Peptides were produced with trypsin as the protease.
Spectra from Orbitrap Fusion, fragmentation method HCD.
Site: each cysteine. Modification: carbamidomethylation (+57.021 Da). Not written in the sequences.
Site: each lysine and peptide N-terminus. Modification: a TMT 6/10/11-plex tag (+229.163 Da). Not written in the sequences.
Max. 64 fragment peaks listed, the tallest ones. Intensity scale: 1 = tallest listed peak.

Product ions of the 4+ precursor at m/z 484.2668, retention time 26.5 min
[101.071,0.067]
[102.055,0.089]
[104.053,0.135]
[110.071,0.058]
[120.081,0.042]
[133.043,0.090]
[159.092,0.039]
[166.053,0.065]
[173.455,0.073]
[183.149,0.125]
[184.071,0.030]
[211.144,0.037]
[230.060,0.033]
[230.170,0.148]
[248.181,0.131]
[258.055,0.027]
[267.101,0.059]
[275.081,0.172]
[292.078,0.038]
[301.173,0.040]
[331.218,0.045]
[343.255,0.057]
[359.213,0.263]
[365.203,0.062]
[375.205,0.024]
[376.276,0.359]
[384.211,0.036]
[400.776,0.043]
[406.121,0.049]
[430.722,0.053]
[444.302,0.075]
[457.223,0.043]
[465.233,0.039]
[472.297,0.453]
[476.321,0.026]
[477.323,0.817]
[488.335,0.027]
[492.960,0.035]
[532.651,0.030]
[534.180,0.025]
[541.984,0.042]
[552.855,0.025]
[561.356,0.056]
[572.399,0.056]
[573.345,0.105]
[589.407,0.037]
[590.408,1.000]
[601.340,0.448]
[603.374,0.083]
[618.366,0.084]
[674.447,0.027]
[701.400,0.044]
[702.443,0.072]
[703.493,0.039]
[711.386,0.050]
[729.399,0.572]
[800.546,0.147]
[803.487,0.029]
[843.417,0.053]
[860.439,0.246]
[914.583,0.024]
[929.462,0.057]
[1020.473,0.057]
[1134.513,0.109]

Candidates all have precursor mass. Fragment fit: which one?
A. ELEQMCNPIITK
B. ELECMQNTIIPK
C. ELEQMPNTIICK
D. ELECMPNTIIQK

A - ELEQMCNPIITK.

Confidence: 0.99
Peak assignments: 376.276 y1; 477.323 y2; 590.408 y3; 703.493 y4; 800.546 y5; 400.776 y5++; 914.583 y6; 359.213 b1; 472.297 b2; 601.340 b3; 729.399 b4; 860.439 b5; 1020.473 b6; 1134.513 b7; 572.399 y3-H2O; 711.386 b4-H2O; 843.417 b5-NH3; 331.218 a1; 444.302 a2; 573.345 a3; 701.400 a4; 183.149 internal PI-CO; 211.144 internal PI; 275.081 internal CN; 292.078 internal MC; 406.121 internal MCN; 534.180 internal QMCN; 101.071 imm. Q; 102.055 imm. E; 104.053 imm. M; 133.043 imm. C(cam); 230.170 tag ion